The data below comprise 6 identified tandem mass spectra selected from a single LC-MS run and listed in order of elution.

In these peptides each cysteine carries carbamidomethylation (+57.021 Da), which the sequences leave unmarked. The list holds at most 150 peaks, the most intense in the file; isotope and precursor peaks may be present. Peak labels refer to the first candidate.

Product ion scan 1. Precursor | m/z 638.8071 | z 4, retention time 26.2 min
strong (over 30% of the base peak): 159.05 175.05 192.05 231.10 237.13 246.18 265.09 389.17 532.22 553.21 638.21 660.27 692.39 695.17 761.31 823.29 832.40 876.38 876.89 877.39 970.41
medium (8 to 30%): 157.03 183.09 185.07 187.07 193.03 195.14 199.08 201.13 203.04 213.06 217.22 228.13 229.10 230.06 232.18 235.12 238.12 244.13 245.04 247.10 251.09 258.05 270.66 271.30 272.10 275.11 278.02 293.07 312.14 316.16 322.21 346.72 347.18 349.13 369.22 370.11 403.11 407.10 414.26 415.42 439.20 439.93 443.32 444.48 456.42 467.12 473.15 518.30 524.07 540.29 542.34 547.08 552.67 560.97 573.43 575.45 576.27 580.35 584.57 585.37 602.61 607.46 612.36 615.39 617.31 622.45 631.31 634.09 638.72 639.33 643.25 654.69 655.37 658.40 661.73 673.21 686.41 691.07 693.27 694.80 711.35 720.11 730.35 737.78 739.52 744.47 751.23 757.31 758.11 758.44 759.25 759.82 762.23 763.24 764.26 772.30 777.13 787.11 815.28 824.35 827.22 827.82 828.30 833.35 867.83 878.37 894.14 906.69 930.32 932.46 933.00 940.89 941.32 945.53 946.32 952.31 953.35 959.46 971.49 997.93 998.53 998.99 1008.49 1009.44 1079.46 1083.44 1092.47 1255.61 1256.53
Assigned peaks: 175.05 = y(1) +R, 389.17 = y(3) +TL, 518.30 = y(4) +E, 631.31 = y(5) +I, 744.47 = y(6) +I, 573.43 = y(10) 2+, 695.17 = y(12) 2+ +SR, 876.89 = y(15) 2+ +PHE, 940.89 = y(16) 2+ +E, 997.93 = y(17) 2+ +N, 1079.46 = y(18) 2+ +Y, 265.09 = b(2) +YT, 237.13 = a(2)
Call: YTEYNEPHESRTNADIIETLR at M+1
Confidence: high, 98%
Calculated monoisotopic mass: 2550.1987 Da
Protein's organism: Homo sapiens
Residues whose order the peaks leave open: Y1-T2, P7-E9, S10-R11, T12-D15, T19-L20

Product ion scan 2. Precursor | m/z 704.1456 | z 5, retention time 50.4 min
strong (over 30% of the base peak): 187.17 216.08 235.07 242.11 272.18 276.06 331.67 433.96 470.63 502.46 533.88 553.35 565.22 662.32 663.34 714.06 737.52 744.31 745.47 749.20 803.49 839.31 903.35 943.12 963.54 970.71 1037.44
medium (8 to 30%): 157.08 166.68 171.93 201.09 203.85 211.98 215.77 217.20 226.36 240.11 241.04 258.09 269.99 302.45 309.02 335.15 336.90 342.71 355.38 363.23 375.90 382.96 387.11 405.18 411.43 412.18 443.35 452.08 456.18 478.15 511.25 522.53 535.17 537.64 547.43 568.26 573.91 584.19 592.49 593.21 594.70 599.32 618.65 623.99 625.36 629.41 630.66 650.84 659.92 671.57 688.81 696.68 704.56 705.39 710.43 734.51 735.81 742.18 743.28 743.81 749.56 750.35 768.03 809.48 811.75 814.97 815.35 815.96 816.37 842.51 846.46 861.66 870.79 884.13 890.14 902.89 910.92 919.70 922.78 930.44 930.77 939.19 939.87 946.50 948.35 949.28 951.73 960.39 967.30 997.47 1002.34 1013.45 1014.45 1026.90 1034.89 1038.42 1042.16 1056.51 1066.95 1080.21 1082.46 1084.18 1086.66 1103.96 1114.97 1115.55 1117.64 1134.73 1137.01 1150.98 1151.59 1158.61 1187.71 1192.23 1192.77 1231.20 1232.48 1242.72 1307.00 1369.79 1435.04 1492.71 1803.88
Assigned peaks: 276.06 = y(2) +TR, 478.15 = y(4) +SD, 565.22 = y(5) +S, 662.32 = y(6) +P, 331.67 = y(6) 2+, 749.20 = y(7) +S, 903.35 = y(9) +GP, 1002.34 = y(10) +V, 943.12 = y(18) 2+, 1242.72 = y(23) 2+, 216.08 = b(2) +SQ, 157.08 = y(1)-H2O, 258.09 = y(2)-H2O, 1056.51 = y(11)-NH3, 1117.64 = a(10), 815.35 = b(7)-NH3 or b(21) 3+
Call: SQVIEKFEALDIEKAEHMETNAVGPSPSSDTR at M+1
Confidence: high, 99%
Calculated monoisotopic mass: 3514.6886 Da
Protein's organism: Homo sapiens
Residues whose order the peaks leave open: S1-Q2, V3-A9, L10-K14, A15-A22, G24-P25, S29-D30, T31-R32

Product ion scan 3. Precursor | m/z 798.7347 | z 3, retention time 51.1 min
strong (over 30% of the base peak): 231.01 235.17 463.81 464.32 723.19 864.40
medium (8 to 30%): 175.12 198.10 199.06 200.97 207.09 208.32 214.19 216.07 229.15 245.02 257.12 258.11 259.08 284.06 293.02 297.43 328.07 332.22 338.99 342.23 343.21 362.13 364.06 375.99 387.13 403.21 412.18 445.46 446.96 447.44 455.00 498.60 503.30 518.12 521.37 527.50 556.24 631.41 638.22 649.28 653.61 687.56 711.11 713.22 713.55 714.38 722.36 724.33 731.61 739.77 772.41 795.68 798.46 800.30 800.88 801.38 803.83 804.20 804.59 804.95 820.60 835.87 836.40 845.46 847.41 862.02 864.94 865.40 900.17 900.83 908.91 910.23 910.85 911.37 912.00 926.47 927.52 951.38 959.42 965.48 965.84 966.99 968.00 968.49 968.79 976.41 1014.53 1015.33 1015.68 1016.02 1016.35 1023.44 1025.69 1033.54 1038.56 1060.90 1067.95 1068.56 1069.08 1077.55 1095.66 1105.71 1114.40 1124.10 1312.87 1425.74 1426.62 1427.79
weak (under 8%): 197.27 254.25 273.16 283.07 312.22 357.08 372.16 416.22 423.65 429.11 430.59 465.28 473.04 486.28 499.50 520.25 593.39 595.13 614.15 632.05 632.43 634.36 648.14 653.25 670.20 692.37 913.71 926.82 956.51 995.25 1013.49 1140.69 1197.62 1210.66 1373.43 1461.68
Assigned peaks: 175.12 = y(1) +R, 503.30 = y(5), 926.47 = y(9), 463.81 = y(9) 2+, 722.36 = y(14) 2+, 864.40 = y(18) 2+, 900.17 = y(19) 2+ +A, 965.48 = y(20) 2+ +M, 1016.02 = y(21) 2+ +T, 235.17 = b(2) +AY, 364.06 = b(3) +E, 951.38 = b(10), 1025.69 = b(21) 2+, 486.28 = y(5)-NH3, 956.51 = y(20)-H2O 2+, 649.28 = b(6)-H2O, 207.09 = a(2), 713.55 = y(7) or y(14)-H2O 2+
Call: AYETMAGAGVPFSAN(deam)GRPLASGIR
Confidence: fairly high, 90%
Calculated monoisotopic mass: 2393.1798 Da
Protein's organism: Homo sapiens
Residues whose order the peaks leave open: A1-Y2, G7-V10, P11-N15, G16-L19, A20-S21, G22-I23

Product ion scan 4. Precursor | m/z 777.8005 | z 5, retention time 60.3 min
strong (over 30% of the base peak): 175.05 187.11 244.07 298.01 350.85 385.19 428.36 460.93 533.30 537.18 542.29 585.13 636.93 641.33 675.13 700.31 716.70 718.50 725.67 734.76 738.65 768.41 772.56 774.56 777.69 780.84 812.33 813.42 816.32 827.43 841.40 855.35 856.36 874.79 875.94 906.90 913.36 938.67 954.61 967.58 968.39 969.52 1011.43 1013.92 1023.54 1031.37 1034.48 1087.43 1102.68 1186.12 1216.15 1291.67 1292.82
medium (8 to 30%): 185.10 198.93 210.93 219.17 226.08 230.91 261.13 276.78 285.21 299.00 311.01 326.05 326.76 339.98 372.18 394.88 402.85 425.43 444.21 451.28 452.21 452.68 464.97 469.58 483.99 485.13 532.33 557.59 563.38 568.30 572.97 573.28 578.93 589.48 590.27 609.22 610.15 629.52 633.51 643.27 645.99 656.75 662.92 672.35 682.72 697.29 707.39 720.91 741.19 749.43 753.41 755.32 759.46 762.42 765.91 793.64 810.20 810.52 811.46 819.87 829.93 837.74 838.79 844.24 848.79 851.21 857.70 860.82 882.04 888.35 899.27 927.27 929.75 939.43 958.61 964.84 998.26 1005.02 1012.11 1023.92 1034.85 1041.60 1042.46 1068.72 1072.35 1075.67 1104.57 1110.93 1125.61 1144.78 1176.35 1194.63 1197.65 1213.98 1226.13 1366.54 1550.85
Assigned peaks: 175.05 = y(1) +R, 718.50 = y(6), 855.35 = y(7) +H, 428.36 = y(7) 2+, 968.39 = y(8) +L, 1194.63 = y(10) +II, 1291.67 = y(11) +P, 1550.85 = y(14) +TAS, 1011.43 = y(18) 2+, 1125.61 = y(20) 2+ +DL, 841.40 = y(23) 3+ +SPS, 697.29 = b(7), 810.52 = b(8) +L, 812.33 = y(22) 3+ or b(22) 3+, 856.36 = y(7) 13C, 969.52 = y(8) 13C
Call: SGGHLMNLKYYVSPSDLLDDKTASPIILHENNVSR at M+1
Confidence: fairly high, 90%
Calculated monoisotopic mass: 3882.9574 Da
Protein's organism: Homo sapiens
Residues whose order the peaks leave open: S1-N7, K9-V12, S13-S15, D16-L17, L18-K21, T22-S24, E30-S34

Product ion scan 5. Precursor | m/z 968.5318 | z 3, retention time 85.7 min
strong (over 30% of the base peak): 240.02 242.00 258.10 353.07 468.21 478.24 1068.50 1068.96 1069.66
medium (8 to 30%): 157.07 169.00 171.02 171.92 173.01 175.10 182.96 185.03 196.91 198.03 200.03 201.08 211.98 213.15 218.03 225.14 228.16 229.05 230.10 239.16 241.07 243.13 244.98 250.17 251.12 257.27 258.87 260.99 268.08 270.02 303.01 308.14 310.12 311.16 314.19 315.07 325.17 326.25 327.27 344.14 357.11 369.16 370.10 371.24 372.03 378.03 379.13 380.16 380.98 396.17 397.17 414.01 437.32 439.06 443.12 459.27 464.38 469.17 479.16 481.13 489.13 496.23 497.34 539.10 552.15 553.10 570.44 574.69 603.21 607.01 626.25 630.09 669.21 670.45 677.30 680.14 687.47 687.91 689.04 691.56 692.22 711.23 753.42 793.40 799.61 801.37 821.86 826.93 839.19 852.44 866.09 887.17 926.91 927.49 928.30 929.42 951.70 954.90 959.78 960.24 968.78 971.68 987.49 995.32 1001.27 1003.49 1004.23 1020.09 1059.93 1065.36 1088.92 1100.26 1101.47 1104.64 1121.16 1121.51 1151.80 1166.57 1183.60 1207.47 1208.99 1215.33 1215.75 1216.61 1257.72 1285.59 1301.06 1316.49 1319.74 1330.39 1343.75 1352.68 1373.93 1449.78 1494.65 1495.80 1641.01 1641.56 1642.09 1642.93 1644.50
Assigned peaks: 218.03 = y(2) +AK, 459.27 = y(4) +KL, 687.47 = y(6) +LD, 1215.75 = y(11), 1343.75 = y(12) +Q, 1641.01 = y(15) +PSL, 971.68 = y(18) 2+ +DSV, 1020.09 = y(19) 2+ +P, 1068.96 = y(20) 2+ +P, 258.10 = b(2) +EQ, 371.24 = b(3) +L, 570.44 = b(5) +QA, 680.14 = b(13) 2+, 995.32 = b(19) 2+, 240.02 = b(2)-H2O, 353.07 = b(3)-H2O, 1216.61 = y(11) 13C
Call: EQLQAPVPPDSVPSLQNMGLLLDKLAK at M+2
Confidence: high, 99%
Calculated monoisotopic mass: 2900.5681 Da
Protein's organism: Homo sapiens
Residues whose order the peaks leave open: E1-Q2, Q4-A5, P6-V7, D10-V12, S14-L15, N17-G19, L22-D23, K24-L25, A26-K27

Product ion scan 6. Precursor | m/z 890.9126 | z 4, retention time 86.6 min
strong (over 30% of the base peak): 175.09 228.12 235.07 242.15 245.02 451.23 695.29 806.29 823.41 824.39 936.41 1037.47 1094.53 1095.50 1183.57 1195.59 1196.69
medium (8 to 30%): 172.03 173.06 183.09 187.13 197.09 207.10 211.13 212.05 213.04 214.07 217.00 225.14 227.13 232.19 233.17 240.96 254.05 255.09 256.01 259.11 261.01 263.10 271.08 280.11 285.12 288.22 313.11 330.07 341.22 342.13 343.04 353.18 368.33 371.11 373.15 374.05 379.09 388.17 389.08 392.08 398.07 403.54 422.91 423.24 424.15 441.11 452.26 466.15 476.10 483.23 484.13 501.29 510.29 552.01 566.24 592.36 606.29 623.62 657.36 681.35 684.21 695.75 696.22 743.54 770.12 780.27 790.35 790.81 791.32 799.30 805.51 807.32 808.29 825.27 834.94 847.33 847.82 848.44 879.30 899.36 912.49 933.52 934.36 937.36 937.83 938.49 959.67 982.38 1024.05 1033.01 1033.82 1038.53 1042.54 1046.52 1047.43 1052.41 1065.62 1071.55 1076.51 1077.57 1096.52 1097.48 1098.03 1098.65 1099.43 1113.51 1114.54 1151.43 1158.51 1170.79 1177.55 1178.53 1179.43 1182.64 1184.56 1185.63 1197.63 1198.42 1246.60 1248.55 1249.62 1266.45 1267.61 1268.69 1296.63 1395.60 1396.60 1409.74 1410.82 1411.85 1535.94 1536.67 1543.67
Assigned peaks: 175.09 = y(1) +R, 288.22 = y(2) +L, 451.23 = y(3) +Y, 566.24 = y(4) +D, 695.29 = y(5) +E, 823.41 = y(6) +Q, 936.41 = y(7) +I, 1037.47 = y(8) +T, 1094.53 = y(9) +G, 1195.59 = y(10) +T, 1395.60 = y(12) +EA, 228.12 = b(2) +LN, 285.12 = b(3) +G, 501.29 = b(5) +TD, 1076.51 = y(9)-H2O, 1177.55 = y(10)-H2O, 1178.53 = y(10)-NH3, 1248.55 = y(11)-H2O, 211.13 = b(2)-NH3, 483.23 = b(5)-H2O, 452.26 = y(3) 13C, 937.36 = y(7) 13C, 1038.53 = y(8) 13C, 1095.50 = y(9) 13C, 1179.43 = y(10)-NH3 13C, 1196.69 = y(10) 13C, 1396.60 = y(12) 13C
Call: LNGTDPEDVIRNAFACFDEEATGTIQEDYLR at M+1
Confidence: high, 98%
Calculated monoisotopic mass: 3558.6209 Da
Residues whose order the peaks leave open: L1-N2, T4-D5, P6-E19, E20-A21

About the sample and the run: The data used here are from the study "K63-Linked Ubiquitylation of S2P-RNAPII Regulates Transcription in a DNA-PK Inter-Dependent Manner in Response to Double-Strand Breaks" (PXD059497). Biological source: Homo sapiens. Conditions of this sample: strain: U2OS; material: cell lysate immunoprecipitate; treatment: untreated control; antibody: control IgG; extract: immunoprecipitation, on-bead digestion. enzyme=trypsin. Instrument: Orbitrap Fusion Lumos; fragmentation: HCD. Fragment m/z values are accurate only to about 0.5.